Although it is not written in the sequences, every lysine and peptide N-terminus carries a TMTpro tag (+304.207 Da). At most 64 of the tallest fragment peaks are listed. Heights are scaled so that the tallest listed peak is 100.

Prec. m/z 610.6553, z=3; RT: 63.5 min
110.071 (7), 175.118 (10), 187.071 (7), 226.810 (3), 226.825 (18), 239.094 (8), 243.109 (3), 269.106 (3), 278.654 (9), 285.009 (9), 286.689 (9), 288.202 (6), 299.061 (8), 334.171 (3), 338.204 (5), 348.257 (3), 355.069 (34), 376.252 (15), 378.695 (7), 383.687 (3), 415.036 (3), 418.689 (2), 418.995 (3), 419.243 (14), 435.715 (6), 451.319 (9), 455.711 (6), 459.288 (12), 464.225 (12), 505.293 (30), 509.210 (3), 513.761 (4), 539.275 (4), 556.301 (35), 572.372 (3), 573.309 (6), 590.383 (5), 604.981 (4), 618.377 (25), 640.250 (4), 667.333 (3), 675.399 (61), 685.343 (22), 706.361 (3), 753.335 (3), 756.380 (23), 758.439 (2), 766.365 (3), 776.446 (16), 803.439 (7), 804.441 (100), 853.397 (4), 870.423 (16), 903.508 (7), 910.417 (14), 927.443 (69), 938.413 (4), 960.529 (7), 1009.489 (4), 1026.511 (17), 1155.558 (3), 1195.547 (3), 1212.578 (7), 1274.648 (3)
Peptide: AT(fo)LGEVGNAEHMLR
Confidence: 0.90
Lower-ranked matches: -
Modifications: formylation on T2 | Error: +0.8 ppm | Matched intensity: 79% | Cleavages seen: 13 of 13 | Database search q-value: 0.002 | Order not shown by the fragments: none
Ions assigned:
immonium H: 110.07
y1: 175.12
int(GE): 187.07
int(GNA): 243.11
int(HM): 269.11
y4++: 278.65
y2: 288.20
y5-H2O++: 334.17
a1: 348.26
b1: 376.25
y6++: 378.70
y3: 419.24
y7++: 435.72
y8-NH3++: 455.71
y8++: 464.23
b2: 505.29
y9++: 513.76
y4-NH3: 539.28
y4: 556.30
a3: 590.38
prec-NH3+++: 604.98
b3: 618.38
y5-H2O: 667.33
b4: 675.40
y5: 685.34
b11++: 706.36
y6: 756.38
a5: 776.45
b5: 804.44
y7-NH3: 853.40
y7: 870.42
b6: 903.51
y8-NH3: 910.42
y8: 927.44
b7: 960.53
y9-NH3: 1009.49
y9: 1026.51
y10: 1155.56
y11-NH3: 1195.55
y11: 1212.58
b10: 1274.65

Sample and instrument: The proteins had been digested by trypsin. Acquisition was done on Orbitrap Fusion Lumos.